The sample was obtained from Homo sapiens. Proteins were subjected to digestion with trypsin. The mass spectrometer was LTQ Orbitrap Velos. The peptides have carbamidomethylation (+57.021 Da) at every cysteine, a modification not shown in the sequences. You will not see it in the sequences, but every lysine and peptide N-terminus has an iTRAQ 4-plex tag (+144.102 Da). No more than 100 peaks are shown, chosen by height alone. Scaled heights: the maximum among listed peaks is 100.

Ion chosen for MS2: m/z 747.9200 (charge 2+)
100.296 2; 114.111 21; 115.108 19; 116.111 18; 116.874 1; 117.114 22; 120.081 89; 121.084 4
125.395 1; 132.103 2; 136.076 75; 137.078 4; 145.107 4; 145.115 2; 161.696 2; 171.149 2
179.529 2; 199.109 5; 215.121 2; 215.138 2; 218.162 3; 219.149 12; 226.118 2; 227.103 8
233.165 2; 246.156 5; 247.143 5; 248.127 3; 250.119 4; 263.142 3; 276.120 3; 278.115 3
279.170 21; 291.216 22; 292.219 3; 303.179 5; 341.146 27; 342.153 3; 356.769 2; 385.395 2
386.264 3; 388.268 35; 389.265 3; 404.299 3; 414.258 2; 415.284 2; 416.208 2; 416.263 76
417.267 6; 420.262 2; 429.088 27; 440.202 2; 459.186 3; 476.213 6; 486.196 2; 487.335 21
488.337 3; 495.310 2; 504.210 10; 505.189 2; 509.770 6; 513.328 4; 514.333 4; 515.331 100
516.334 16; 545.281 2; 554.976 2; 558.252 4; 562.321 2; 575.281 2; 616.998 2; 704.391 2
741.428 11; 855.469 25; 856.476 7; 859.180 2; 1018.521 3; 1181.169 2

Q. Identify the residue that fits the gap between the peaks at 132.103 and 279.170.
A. The gap amounts to 147.067; the matching residue is phenylalanine (F) at residue mass 147.068.

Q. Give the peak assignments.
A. [(132.10, "y1+ +L"), (279.17, "y2+ +F"), (246.16, "b1+ +T"), (303.18, "b2+ +G"), (416.26, "b3+ +L"), (515.33, "b4+ +V"), (741.43, "b6+ +PE"), (855.47, "b7+ +N"), (218.16, "a1+"), (388.27, "a3+"), (487.34, "a4+"), (199.11, "internal PE-CO"), (219.15, "internal VF-CO"), (227.10, "internal PE"), (247.14, "internal VF"), (250.12, "internal NY-CO"), (278.12, "internal NY"), (341.15, "internal PEN"), (504.21, "internal PENY"), (120.08, "imm. F"), (136.08, "imm. Y"), (114.11, "tag reporter"), (115.11, "tag reporter"), (116.11, "tag reporter"), (117.11, "tag reporter"), (121.08, "imm. F M+1"), (137.08, "imm. Y M+1"), (417.27, "b3+ M+1"), (488.34, "a4+ M+1"), (516.33, "b4+ M+1"), (856.48, "b7+ M+1")]

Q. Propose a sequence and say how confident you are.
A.
* TGLVPENYVVFL [0.99]